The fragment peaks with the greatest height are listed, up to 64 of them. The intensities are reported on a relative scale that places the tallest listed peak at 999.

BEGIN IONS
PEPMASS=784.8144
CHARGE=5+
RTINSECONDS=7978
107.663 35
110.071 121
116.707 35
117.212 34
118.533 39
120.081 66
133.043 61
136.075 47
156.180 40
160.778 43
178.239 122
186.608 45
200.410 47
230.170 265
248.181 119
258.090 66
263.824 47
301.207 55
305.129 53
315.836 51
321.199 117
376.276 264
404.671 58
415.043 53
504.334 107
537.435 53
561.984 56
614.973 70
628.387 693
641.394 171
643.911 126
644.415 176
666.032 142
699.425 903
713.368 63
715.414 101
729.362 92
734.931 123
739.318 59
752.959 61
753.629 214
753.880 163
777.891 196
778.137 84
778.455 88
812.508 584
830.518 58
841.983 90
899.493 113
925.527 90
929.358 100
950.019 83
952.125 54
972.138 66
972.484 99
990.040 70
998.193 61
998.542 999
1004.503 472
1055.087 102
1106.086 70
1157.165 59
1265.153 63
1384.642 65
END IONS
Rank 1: (tmt)-AIVDALPPPC(cam)ESAC(cam)TIPTDVDK(tmt)WFHHQK(tmt), probability 99%
Modified residues: a TMT 6/10/11-plex tag on the N-terminus, carbamidomethylation on C10, carbamidomethylation on C14, a TMT 6/10/11-plex tag on K22 and a TMT 6/10/11-plex tag on K28 | Formula: C168[13C]12H278N41[15N]3O49S2 | Mass error: -0.3 ppm | Bonds covered: 16 of 27 | Protein: inorganic diphosphatase (PPA1, A0ABI7YW96) | Organism: Felis catus
Fragment ions:
imm H: 110.071
imm F: 120.081
imm C(cam): 133.043
tag ion: 230.170
PC(cam) internal: 258.090
b1: 301.207
y3 2+: 321.199
y1: 376.276
y2: 504.334
b4: 628.387
y3: 641.394
y12 3+: 666.032
b5: 699.425
y7 2+: 734.931
y4: 778.455
b6: 812.508
y9 2+: 841.983
y10 2+: 899.493
y5: 925.527
y11 2+: 950.019
y12-NH3 2+: 990.040
y12 2+: 998.542
y21 3+: 1004.503
y13 2+: 1055.087

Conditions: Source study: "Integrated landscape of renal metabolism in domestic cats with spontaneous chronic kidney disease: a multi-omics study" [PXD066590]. Sample species: Felis catus. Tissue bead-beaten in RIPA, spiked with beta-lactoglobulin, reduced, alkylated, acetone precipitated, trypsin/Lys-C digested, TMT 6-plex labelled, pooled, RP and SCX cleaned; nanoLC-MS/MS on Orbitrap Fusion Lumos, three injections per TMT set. The digest was prepared with trypsin. MS used: Orbitrap Fusion Lumos.